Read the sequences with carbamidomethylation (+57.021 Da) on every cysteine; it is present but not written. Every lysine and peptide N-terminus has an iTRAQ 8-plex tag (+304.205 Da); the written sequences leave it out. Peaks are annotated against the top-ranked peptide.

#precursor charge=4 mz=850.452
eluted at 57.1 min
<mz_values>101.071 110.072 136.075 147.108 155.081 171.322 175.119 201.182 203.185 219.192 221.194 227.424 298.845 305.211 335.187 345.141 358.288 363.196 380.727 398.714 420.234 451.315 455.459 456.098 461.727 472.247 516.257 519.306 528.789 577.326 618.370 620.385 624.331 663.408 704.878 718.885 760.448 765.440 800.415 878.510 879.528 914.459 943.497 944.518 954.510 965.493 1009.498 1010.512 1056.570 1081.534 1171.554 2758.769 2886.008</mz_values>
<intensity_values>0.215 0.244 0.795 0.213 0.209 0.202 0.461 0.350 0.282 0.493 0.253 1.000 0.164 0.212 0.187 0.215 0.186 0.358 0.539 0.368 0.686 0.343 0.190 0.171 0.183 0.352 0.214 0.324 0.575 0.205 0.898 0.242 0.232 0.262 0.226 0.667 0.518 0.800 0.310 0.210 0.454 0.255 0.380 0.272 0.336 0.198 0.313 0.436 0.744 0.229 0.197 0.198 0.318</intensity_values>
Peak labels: 760.448 y(4) | 380.727 y(4)++ | 944.518 y(6) | 420.234 b(1) | 363.196 b(4)++ | 398.714 b(5)++ | 943.497 b(6) | 472.247 b(6)++ | 1056.570 b(7) | 528.789 b(7)++ | 577.326 b(8)++ | 718.885 b(10)++ | 800.415 b(11)++ | 914.459 b(13)++ | 345.141 TQD internal | 101.071 immonium Q | 110.072 immonium H | 136.075 immonium Y | 305.211 tag ion
Proposed sequence: DAPHAFLPPWYVEAVTQDLPSPPKD (confident, 99%)
Modifications: only the fixed ones
Chemical formula: C145[13C]14H236N36[15N]2O44
Calculated monoisotopic mass: 3397.7808 Da
Matched intensity: 42%
Backbone bonds with an ion: 11 of 24
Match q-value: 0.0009
Protein match: Decapping nuclease (DXO, A0A452FYL6)
Residues: 369-393
Stretches of unproven order: A2-H4, P9-W10, V12-E13, A14-L19, P20-S21, P22-D25

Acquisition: This sample is of Capra hircus origin. Experimental condition: strain: Anhui white goat; material: ovary; itraq mix: prepubertal and pubertal ovaries. The digestion used trypsin. MS/MS acquired on Q Exactive HF.